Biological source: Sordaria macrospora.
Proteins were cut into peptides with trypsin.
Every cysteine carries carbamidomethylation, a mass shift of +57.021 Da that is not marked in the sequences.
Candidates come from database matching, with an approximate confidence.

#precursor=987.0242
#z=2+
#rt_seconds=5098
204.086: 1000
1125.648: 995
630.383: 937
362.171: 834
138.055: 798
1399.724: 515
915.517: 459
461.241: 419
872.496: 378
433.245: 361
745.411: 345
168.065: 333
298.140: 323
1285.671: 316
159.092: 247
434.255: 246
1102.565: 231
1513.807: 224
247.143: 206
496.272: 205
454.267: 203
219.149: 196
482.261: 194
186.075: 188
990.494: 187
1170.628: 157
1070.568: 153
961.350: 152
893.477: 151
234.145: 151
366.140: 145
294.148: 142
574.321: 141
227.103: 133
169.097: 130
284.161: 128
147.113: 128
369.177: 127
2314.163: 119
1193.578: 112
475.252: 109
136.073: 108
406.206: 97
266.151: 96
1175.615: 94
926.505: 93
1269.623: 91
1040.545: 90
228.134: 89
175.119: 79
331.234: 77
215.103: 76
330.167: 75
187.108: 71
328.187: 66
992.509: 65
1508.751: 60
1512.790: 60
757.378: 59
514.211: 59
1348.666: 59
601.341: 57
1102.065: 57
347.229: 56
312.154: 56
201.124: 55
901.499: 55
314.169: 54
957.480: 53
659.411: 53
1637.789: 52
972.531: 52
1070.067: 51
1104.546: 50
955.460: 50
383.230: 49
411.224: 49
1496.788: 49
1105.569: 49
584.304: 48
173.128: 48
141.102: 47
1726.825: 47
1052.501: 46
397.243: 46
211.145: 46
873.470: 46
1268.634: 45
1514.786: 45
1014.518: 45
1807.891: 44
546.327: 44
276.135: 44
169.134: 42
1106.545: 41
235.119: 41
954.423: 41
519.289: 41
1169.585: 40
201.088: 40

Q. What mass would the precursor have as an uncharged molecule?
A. Taking the proton mass 1.00728 off the m/z and then multiplying by 2 gives 1972.034 Da.

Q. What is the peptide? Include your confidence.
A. FVDVINCPIGIDPVSLSK 99%

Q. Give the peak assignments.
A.
147.113: y1
219.149: a2
234.145: y2
247.143: b2
266.151: int. PVS-18
284.161: int. PVS
312.154: int. DPV
314.169: int. VDV
328.187: int. DVI
347.229: y3
362.171: b3
397.243: int. PVSL
433.245: a4
434.255: y4
461.241: b4
496.272: int. PIGID
546.327: a5
574.321: b5
630.383: y6
745.411: y7
915.517: y9
1125.648: y11
1268.634: y12-17
1285.671: y12
1399.724: y13
1512.790: y14
Likely also present: APEALFQPSVLGLESGGIHVTTFNSIM[Oxidation]K (3+), giving b2 169.097, y2 294.148, b3 298.140, b4 369.177, b5 482.261, b10 1040.545